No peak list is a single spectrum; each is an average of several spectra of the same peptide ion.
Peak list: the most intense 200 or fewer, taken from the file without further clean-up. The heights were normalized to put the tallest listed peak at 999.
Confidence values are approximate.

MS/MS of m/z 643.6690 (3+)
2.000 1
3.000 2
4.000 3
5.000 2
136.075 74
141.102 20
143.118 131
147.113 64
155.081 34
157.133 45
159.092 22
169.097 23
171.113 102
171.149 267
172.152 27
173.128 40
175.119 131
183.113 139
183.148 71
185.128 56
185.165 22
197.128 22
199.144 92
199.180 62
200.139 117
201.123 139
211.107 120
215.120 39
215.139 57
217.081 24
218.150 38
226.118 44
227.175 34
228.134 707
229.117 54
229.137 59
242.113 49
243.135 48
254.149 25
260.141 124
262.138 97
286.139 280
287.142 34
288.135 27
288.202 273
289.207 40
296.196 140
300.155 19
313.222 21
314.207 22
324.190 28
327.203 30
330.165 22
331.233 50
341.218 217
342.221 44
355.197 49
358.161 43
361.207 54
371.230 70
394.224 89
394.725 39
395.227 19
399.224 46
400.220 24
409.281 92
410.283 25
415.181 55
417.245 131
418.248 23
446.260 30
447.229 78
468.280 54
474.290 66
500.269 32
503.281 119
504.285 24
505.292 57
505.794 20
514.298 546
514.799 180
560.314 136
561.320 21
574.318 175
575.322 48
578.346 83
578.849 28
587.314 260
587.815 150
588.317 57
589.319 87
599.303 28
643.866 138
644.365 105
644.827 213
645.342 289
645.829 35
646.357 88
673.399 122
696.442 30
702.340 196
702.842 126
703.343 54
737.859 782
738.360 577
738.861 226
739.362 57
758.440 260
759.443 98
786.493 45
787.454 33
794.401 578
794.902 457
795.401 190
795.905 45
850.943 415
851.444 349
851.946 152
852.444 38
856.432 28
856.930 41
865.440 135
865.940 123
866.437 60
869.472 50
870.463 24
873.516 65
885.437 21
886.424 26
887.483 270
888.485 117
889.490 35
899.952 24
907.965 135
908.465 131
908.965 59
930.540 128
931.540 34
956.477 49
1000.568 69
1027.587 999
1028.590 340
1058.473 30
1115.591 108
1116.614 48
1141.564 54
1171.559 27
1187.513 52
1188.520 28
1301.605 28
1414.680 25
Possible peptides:
1. LN(deam)LLADDSLADRVDEIR (99%)
Mods: deamidation on N2; Formula: C81H137N23O31; Share of listed intensity explained: 36%; Source protein: Chromosome partition protein MukB (mukB, P22523); Protein's organism: Escherichia coli; Order not fixed by the main ion series: L1-N2, S8-D11, R12-D14
Peak identities: y1 175.12, y2 288.20, y3 417.25, y6++ 394.22, y10++ 587.31, y12++ 702.34, y13++ 737.86, y14++ 794.40, y15++ 850.94, b2 229.12, y3-NH3 400.22, y7-NH3 885.44, b2-H2O 211.11, b3-H2O 324.19, a2 201.12, a3 314.21, int LAD 300.16, int DEI 358.16, int LADD 415.18, y2 isotope 289.21, y6++ isotope 394.73, y6++ 2nd isotope 395.23, y3 isotope 418.25, y10++ isotope 587.82, y10++ 2nd isotope 588.32, y12++ isotope 702.84, y12++ 2nd isotope 703.34, y13++ isotope 738.36, y13++ 2nd isotope 738.86, y13++ 3rd isotope 739.36, y14++ isotope 794.90, y14++ 2nd isotope 795.40, y14++ 3rd isotope 795.91, y15++ isotope 851.44, y15++ 2nd isotope 851.95, y15++ 3rd isotope 852.44

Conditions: The sample was sourced from Escherichia coli. Which fragmentation method? HCD.